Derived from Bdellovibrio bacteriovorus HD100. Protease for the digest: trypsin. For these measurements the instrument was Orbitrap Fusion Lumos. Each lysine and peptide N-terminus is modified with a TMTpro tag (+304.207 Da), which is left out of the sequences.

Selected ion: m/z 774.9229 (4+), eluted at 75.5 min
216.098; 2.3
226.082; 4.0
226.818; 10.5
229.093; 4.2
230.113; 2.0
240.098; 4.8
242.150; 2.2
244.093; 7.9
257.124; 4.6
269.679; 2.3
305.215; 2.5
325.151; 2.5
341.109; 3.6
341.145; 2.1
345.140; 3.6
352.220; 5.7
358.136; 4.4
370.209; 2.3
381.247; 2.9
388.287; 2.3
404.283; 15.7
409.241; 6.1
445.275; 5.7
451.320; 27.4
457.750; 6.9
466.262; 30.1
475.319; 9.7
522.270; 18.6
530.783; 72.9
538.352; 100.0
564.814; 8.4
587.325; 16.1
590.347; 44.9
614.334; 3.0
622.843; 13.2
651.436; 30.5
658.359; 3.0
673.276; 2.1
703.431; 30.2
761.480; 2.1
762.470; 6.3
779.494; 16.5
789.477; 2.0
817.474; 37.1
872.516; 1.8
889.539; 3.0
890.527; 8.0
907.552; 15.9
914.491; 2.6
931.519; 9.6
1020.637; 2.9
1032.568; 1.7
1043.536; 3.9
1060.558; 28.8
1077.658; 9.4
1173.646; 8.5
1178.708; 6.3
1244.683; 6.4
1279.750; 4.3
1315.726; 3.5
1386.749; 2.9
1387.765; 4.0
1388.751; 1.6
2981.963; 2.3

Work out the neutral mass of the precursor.
A neutral mass of 3095.662 Da follows from (m/z − 1.00728) × 4.

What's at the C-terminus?
Residue: lysine (K).

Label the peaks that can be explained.
451.320 y1 +K, 538.352 y2 +S, 269.679 y2++, 651.436 y3 +I, 779.494 y4 +Q, 907.552 y5 +Q, 1020.637 y6 +I, 1077.658 y7 +G, 1178.708 y8 +T, 1279.750 y9 +T, 404.283 b1 +V, 475.319 b2 +A, 590.347 b3 +D, 703.431 b4 +L, 817.474 b5 +N, 931.519 b6 +N, 1060.558 b7 +E, 1173.646 b8 +I, 1244.683 b9 +A, 1315.726 b10 +A, 1386.749 b11 +A, 761.480 y4-H2O, 762.470 y4-NH3, 381.247 y4-H2O++, 889.539 y5-H2O, 890.527 y5-NH3, 445.275 y5-H2O++, 914.491 b6-NH3, 1043.536 b7-NH3, 789.477 a5, 1032.568 a7, 216.098 int(NE-CO), 226.082 int(NE-H2O), 229.093 int(NN), 230.113 int(QT), 242.150 int(IQ), 244.093 int(NE), 257.124 int(QQ), 345.140 int(SEQ), 358.136 int(NNE), 370.209 int(IQQ), 305.215 cleaved tag

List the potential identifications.
VADLNNEIAAASSEQTTGIQQISK
Confidence: 0.99
Next best: none in contention

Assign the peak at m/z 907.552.
m/z 907.552, ion y5, the last 5 residues (QQISK), charge 1+.

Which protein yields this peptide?
Methyl accepting chemotaxis protein (Bd1872, Q6MLY1), residues 86 to 109.

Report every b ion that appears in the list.
b1, b2, b3, b4, b5, b6, b7, b8, b9, b10 and b11.